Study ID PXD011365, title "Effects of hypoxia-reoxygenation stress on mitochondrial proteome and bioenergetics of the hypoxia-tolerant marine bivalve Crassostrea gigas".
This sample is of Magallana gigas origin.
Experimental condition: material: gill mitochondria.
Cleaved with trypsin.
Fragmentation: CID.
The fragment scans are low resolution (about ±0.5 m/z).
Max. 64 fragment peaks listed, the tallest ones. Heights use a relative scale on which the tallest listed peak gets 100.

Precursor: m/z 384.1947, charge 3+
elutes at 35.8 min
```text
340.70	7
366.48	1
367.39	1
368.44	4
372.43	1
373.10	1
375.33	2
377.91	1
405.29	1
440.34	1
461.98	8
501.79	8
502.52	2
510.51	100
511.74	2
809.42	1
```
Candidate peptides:
* MPLFNHYTK (prob. 99%)
Mods: none; Calculated mass: 1149.5641 Da; Mass error: -1.6 ppm; Backbone bonds with an ion: 3 of 8; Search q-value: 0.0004
Fragment assignments:
mz,ion
510.51,y8++
461.98,y7++
340.70,y8+++
809.42,y6